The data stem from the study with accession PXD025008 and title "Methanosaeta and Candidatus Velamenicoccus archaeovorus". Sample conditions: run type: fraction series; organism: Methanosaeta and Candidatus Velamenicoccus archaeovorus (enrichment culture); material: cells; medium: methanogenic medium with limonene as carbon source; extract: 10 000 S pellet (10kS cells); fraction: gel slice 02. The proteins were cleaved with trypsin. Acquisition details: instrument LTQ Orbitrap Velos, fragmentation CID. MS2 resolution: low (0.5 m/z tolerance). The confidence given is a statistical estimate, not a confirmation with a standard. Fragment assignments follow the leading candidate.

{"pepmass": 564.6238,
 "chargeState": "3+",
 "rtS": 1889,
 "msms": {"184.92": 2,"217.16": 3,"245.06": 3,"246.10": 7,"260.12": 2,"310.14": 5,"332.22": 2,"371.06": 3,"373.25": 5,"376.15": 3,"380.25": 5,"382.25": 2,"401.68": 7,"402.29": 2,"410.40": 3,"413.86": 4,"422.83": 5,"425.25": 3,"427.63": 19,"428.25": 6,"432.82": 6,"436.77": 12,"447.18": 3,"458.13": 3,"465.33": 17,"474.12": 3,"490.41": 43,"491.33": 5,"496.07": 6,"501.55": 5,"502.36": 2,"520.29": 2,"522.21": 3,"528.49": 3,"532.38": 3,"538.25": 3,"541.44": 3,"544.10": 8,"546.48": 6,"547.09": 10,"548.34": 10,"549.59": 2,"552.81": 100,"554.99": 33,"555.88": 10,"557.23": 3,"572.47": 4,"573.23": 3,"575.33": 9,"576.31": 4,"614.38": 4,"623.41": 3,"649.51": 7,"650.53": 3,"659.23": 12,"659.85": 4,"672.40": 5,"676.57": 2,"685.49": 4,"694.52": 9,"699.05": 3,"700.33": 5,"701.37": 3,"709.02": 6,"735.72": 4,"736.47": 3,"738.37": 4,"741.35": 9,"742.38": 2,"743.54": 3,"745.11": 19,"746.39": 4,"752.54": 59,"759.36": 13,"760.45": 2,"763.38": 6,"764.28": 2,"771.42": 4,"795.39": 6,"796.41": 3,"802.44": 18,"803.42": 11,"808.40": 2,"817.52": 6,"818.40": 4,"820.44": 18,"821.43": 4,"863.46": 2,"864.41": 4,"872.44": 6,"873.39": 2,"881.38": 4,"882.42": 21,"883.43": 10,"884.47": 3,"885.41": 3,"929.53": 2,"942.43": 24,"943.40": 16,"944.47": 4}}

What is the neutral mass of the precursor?
It comes to 1690.850 Da, via (m/z − 1.00728) × 3.

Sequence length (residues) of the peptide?
It has 17 residues.

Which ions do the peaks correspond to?
mz,ion
376.15,y4
763.38,y8
820.44,y9
557.23,b5
672.40,b6
759.36,b7
872.44,b8
436.77,b8^2
929.53,b9
465.33,b9^2
659.23,b13^2
694.52,b14^2
745.11,b15^2
802.44,y9-H2O
741.35,b7-H2O
760.45,b7 M+1
764.28,y8 M+1
803.42,y9-H2O M+1
821.43,y9 M+1
873.39,b8 M+1

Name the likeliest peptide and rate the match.
RTDALDSLGNTTAATGK
Confidence: very strong, 99%
Close rivals: none close